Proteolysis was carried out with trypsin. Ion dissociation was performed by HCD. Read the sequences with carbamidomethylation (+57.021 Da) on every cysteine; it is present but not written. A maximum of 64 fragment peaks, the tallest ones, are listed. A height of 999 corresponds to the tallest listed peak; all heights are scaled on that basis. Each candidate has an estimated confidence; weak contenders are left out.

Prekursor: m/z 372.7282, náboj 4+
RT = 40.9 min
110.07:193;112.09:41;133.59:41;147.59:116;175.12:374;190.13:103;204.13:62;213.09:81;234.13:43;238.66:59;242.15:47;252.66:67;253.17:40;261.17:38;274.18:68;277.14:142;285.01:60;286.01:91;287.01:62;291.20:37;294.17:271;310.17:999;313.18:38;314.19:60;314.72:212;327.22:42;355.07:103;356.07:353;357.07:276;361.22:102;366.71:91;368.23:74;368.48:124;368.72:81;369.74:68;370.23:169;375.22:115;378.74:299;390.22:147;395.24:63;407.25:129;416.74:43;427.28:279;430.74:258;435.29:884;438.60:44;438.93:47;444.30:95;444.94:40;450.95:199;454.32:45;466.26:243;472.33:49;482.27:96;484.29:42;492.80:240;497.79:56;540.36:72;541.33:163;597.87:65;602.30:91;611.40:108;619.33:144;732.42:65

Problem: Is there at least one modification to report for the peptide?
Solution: The answer is no.

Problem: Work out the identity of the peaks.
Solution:
175.12  y1
444.30  y3
314.72  y5++
378.74  y6++
435.29  y7++
492.80  y8++
541.33  y9++
361.22  y9+++
597.87  y10++
450.95  y11+++
294.17  b2
147.59  b2++
407.25  b3
204.13  b3++
252.66  b4++
619.33  b5
310.17  b5++
732.42  b6
366.71  b6++
430.74  b7++
466.26  b8++
438.60  b11+++
314.19  y2-NH3
427.28  y3-NH3
540.36  y4-NH3
611.40  y5-NH3
370.23  y6-NH3++
484.29  y8-NH3++
277.14  b2-NH3
390.22  b3-NH3
602.30  b5-NH3
368.23  precursor-H2O++++
368.48  precursor-NH3++++
213.09  internal PD
242.15  internal LQ
454.32  internal AILR
482.27  internal RLPD
110.07  imm(H)
112.09  imm(R-NH3)
368.72  precursor-NH3++++ iso1
438.93  b11+++ iso1

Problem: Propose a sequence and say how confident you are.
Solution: HRLPDLQAILRR
Estimated probability: 99%
Not ruled out: n/a

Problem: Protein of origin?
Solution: NCK-interacting protein with SH3 domain (NCKIPSD, Q9NZQ3), residues 678 to 689.

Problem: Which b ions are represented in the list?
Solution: b2, b3, b4, b5, b6, b7, b8 and b11.

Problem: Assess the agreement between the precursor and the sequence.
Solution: The m/z should be 372.7284 in theory, so the error is -0.5 ppm.